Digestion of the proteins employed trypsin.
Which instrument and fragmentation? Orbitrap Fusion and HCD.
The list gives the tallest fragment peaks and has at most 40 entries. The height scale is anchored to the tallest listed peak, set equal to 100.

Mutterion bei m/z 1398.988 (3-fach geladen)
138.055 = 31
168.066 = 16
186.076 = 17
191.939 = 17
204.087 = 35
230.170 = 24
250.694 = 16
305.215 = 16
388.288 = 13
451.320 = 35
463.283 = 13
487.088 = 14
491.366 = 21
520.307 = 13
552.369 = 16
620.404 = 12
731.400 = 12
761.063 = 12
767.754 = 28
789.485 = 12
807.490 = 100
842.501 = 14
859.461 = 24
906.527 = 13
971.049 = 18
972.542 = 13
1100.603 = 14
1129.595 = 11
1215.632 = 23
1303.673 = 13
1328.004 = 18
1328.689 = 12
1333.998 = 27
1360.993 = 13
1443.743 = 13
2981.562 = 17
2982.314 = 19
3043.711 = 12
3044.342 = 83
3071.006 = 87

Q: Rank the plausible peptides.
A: [+304.2071]-GTGPGGQLQDLDC[+57.0215]S[+79.9663]S[+79.9663]SDDEGATQNTK[+304.2071]PSATK[+304.2071], high, 85% / [+304.2071]-GTGPGGQLQDLDC[+57.0215]SS[+79.9663]S[+79.9663]DDEGATQNTK[+304.2071]PSATK[+304.2071], very low, 5% / [+304.2071]-GTGPGGQLQDLDC[+57.0215]S[+79.9663]SS[+79.9663]DDEGATQNTK[+304.2071]PSATK[+304.2071], very low, 5%

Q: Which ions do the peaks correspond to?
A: 451.320 y1+ +K[+304.2071] | 552.369 y2+ +T | 807.490 y5+ +PSA | 620.404 y6++ +K[+304.2071] | 842.501 y10++ | 906.527 y12++ +GA | 971.049 y13++ +E | 1129.595 y16++ +SDD | 463.283 b2+ +[+304.2071]-GT | 520.307 b3+ +G | 731.400 b6+ +PGG | 859.461 b7+ +Q | 972.542 b8+ +L | 1100.603 b9+ +Q | 1215.632 b10+ +D | 1443.743 b12+ +LD | 789.485 y5-H2O+ | 305.215 whole tag

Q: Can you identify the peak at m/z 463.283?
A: m/z 463.283, ion b2+, the first 2 residues (GT), charge 1+.